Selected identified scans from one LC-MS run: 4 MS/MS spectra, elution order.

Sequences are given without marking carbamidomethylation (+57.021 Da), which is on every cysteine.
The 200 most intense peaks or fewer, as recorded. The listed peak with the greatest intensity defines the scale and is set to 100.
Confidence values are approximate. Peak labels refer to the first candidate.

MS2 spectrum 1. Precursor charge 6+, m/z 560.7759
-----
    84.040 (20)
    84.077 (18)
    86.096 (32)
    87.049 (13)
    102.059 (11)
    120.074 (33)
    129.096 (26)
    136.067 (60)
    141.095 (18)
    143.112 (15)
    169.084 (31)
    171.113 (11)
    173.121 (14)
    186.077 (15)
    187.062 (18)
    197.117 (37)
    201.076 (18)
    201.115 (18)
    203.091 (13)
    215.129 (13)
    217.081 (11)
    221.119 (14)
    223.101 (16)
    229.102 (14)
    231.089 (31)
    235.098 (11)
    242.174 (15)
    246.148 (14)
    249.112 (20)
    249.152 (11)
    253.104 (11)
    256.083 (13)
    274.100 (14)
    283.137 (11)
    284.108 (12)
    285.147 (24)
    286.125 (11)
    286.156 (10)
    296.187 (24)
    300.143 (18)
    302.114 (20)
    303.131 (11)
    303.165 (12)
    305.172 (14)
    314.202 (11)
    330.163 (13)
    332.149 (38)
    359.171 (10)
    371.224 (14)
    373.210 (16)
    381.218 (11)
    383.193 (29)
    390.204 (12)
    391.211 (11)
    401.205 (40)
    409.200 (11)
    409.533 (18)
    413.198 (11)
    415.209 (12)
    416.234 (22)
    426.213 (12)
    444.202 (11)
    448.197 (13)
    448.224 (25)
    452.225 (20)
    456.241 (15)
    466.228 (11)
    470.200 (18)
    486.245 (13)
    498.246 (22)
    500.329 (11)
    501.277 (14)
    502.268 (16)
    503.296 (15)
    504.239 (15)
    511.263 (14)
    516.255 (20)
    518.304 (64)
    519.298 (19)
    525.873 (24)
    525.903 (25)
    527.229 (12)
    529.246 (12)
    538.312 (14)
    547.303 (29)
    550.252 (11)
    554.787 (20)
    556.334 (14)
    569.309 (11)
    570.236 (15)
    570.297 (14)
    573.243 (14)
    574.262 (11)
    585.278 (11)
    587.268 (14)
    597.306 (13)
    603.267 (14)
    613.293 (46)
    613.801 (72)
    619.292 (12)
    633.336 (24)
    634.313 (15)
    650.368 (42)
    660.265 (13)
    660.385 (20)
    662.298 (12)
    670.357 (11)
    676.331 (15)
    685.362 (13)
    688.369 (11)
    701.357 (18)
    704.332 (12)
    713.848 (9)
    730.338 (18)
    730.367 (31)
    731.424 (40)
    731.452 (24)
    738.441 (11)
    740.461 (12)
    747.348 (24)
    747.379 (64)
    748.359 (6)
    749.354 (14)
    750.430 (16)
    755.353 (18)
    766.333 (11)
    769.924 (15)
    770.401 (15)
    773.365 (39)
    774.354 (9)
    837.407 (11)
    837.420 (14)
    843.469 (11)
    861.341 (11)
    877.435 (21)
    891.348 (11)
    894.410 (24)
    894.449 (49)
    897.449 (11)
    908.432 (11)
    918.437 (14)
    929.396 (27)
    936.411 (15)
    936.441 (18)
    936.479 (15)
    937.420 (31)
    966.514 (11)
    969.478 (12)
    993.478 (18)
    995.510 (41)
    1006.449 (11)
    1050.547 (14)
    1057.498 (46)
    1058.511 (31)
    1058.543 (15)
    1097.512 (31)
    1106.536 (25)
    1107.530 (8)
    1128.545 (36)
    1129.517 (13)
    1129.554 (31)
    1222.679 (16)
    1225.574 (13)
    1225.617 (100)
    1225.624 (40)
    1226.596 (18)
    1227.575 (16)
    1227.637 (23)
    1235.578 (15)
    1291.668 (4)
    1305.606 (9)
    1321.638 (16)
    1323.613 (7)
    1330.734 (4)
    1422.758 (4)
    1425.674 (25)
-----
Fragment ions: 518.304 is y4, 633.336 is y5, 747.379 is y6, 894.449 is y7, 1057.498 is y8, 529.246 is y8++, 1128.545 is y9, 1225.617 is y10, 613.293 is y10++, 409.200 is y10+++, 570.297 is y15+++, 371.224 is b3, 773.365 is b7, 936.441 is b8, 1106.536 is b10, 1235.578 is b11, 501.277 is y4-NH3, 730.338 is y6-NH3, 755.353 is b7-H2O, 918.437 is b8-H2O, 516.255 is b9-H2O++, 1305.606 is b12-NH3, 908.432 is a8, 330.163 is internal VTE, 401.205 is internal VTEA, 86.096 is immonium L/I, 1058.511 is y8 13C, 1107.530 is b10 13C, 1129.554 is y9 13C
Matches:
  LKEDAESYLGESVTEAVITVPAYFNDSQRK	0.90
Chemical formula: C148H231N37O52
Theoretical neutral mass: 3358.6569 Da
Precursor error: -13.4 ppm
Share of listed intensity explained: 25%
Protein: Chaperone protein DnaK (dnaK, P55994)
Protein positions: 122-151
Observed mass: 3358.612 Da

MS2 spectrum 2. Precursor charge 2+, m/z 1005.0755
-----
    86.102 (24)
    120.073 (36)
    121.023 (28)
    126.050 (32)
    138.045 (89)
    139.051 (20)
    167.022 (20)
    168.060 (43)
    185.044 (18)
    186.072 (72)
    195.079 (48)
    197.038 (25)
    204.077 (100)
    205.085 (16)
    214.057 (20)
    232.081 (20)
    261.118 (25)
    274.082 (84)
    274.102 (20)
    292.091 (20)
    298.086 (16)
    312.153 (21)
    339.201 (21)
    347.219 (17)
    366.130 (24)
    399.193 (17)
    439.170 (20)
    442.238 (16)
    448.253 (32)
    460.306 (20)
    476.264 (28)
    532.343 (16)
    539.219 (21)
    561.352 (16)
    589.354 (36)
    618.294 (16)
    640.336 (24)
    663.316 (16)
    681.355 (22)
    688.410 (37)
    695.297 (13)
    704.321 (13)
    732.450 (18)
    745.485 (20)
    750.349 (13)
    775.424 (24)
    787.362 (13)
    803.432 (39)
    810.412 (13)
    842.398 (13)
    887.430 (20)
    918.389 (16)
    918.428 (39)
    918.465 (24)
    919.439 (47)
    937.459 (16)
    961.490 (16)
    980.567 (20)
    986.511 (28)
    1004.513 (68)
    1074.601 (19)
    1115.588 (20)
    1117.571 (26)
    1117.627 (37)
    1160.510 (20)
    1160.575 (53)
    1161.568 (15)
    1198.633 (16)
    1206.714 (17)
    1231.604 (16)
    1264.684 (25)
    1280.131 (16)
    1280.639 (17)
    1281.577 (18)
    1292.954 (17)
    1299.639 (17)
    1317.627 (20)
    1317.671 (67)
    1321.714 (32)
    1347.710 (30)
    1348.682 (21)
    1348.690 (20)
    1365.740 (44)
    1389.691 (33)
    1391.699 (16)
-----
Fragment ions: 460.306 is y4, 745.485 is y7, 1206.714 is y11, 1321.714 is y12, 476.264 is b5, 589.354 is b6, 688.410 is b7, 803.432 is b8, 1117.627 is b11, 1264.684 is b12, 1365.740 is b13, 775.424 is b15++, 986.511 is b10-H2O, 1347.710 is b13-H2O, 1348.690 is b13-NH3, 561.352 is a6
Matches:
  HGPIALVDSNLFTIALLSK	0.90
Chemical formula: C93H153N23O26
Theoretical neutral mass: 2008.1357 Da
Precursor error: +0.4 ppm
Share of listed intensity explained: 20%
Protein: Glutamine--fructose-6-phosphate aminotransferase [isomerizing] (glmS, O26060)
Protein positions: 496-514
Observed mass: 2008.136 Da

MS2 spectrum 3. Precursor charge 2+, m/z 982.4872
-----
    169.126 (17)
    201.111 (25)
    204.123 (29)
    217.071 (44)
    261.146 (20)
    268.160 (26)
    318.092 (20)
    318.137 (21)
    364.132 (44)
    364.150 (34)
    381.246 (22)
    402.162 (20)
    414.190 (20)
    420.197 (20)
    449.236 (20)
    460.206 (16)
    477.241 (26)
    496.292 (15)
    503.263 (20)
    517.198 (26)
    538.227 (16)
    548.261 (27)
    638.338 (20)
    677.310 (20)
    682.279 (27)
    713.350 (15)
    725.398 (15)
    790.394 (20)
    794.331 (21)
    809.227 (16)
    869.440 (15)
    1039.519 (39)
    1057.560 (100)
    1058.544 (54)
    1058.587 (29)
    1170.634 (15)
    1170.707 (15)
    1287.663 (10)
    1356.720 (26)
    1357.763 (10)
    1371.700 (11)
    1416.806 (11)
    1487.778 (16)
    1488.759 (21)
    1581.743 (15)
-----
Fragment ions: 548.261 is y6, 677.310 is y7, 790.394 is y8, 1057.560 is y11, 1170.634 is y12, 1356.720 is y14, 364.150 is b3, 477.241 is b4, 794.331 is b7, 1287.663 is b12, 449.236 is a4
Matches:
  SEFLMADIPGIIEGASEGK	0.90
Chemical formula: C86H138N20O30S
Theoretical neutral mass: 1962.9608 Da
Precursor error: -0.5 ppm
Share of listed intensity explained: 30%
Protein: GTPase Obg (obg, Q9ZMD3)
Protein positions: 204-222
Observed mass: 1962.960 Da

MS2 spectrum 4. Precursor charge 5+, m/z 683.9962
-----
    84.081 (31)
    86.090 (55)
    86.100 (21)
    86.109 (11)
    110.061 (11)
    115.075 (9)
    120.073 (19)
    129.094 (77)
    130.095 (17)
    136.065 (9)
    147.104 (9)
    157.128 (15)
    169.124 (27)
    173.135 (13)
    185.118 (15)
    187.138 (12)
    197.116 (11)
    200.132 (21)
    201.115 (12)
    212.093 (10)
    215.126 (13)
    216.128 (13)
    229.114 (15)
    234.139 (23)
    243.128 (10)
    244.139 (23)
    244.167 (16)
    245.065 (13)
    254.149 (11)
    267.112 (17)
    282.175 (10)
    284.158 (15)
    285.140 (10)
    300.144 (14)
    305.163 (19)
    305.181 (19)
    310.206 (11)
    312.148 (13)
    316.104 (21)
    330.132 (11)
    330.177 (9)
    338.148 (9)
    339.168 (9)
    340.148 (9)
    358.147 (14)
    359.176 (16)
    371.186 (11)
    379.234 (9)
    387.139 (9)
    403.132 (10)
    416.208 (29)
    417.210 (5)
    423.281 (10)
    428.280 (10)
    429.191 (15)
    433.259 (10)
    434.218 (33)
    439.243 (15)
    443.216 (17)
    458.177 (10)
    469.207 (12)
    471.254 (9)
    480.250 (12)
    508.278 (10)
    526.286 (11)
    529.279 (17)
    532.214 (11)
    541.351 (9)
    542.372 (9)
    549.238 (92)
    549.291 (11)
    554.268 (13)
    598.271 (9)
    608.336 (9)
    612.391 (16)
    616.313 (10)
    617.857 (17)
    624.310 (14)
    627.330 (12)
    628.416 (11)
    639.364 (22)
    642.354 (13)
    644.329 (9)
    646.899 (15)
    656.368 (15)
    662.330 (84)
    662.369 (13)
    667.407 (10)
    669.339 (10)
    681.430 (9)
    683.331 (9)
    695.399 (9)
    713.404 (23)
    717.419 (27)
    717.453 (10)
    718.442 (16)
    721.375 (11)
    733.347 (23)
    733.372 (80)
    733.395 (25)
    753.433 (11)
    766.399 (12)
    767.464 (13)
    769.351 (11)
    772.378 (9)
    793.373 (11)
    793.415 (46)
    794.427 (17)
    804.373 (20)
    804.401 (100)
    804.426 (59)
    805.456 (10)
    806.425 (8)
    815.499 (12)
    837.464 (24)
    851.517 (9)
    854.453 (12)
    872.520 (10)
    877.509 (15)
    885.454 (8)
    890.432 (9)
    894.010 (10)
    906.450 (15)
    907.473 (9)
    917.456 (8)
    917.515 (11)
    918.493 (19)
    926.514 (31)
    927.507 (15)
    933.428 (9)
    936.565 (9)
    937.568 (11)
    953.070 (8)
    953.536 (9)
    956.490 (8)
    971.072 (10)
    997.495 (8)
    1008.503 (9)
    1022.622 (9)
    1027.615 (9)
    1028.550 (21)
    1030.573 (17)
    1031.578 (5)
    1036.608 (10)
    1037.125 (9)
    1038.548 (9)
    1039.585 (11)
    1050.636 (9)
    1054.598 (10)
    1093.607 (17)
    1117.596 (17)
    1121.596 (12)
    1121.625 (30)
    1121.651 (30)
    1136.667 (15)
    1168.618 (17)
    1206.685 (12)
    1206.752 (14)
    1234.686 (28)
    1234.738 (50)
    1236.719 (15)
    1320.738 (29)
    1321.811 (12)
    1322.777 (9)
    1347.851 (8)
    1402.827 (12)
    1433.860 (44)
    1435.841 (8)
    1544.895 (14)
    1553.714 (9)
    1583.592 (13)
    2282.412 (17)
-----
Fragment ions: 234.139 is y2, 305.181 is y3, 434.218 is y4, 549.238 is y5, 662.330 is y6, 733.372 is y7, 804.401 is y8, 1030.573 is y10, 1117.596 is y11, 1544.895 is y15, 837.464 is y16++, 894.010 is y17++, 1320.738 is b12, 1433.860 is b13, 717.419 is b13++, 815.499 is b15++, 1036.608 is b19++, 416.208 is y4-H2O, 532.214 is y5-NH3, 644.329 is y6-H2O, 1039.585 is y20-H2O++, 379.234 is b4-NH3, 971.072 is b18-H2O++, 1027.615 is b19-H2O++, 526.286 is internal PVLES, 639.364 is internal PVLESL, 84.081 is immonium K-NH3, 417.210 is y4-H2O 13C, 1031.578 is y10 13C
Matches:
  AKPVLEDLRQGLLPVLESLKVSILAAIDEASK	0.90
Chemical formula: C154H267N39O47
Theoretical neutral mass: 3414.9702 Da
Precursor error: -7.5 ppm
Share of listed intensity explained: 28%
Protein: Apolipoprotein A-I (APOA1, P15497)
Protein positions: 229-260
Observed mass: 3414.945 Da

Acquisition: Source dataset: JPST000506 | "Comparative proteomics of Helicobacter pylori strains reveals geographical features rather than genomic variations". Sample conditions: organism: Helicobacter pylori. Proteins were proteolysed with trypsin.